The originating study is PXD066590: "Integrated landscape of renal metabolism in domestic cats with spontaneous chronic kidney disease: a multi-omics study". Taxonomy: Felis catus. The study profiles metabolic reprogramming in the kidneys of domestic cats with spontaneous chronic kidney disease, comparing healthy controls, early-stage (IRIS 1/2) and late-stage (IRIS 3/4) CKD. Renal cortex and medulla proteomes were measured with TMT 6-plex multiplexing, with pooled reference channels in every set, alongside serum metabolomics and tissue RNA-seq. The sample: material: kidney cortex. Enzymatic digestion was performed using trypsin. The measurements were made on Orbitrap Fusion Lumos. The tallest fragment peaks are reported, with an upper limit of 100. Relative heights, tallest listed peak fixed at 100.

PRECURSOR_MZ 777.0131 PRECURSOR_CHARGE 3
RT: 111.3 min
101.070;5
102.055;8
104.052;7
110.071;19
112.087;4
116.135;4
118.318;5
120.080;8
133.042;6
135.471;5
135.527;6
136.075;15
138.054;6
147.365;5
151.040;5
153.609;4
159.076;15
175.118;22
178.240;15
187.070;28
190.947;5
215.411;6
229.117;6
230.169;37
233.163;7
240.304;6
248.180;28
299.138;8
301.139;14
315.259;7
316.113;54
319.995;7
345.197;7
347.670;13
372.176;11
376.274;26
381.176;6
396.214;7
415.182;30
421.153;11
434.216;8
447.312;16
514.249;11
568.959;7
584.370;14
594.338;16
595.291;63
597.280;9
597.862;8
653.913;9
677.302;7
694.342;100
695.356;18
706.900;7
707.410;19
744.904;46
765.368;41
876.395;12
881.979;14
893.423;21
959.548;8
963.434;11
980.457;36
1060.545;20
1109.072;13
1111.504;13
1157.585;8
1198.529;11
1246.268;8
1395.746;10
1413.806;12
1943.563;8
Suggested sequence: DAEVVLC[Carbamidomethyl]GGTESMSQAPYC[Carbamidomethyl]VR, probability 0.99
Modified residues: carbamidomethylation on C7 and carbamidomethylation on C19 | Formula: C95H153N27O35S3 | Calculated mass: 2328.0185 Da | Matched intensity: 37% | Bond coverage: 13 of 20 | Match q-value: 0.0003 | Observed mass: 2328.017 Da
Peak identities: {"175.118": "y1", "434.216": "y3", "597.280": "y4", "347.670": "y5++", "765.368": "y6", "893.423": "y7", "980.457": "y8", "1111.504": "y9", "1198.529": "y10", "187.070": "b2", "316.113": "b3", "415.182": "b4", "514.249": "b5", "677.302": "y5-NH3", "876.395": "y7-NH3", "963.434": "y8-NH3", "159.076": "a2", "229.117": "int. EV", "421.153": "int. PYC[Carbamidomethyl]", "101.070": "imm Q", "102.055": "imm E", "104.052": "imm M", "112.087": "imm R-NH3", "133.042": "imm C(cam)", "136.075": "imm Y"}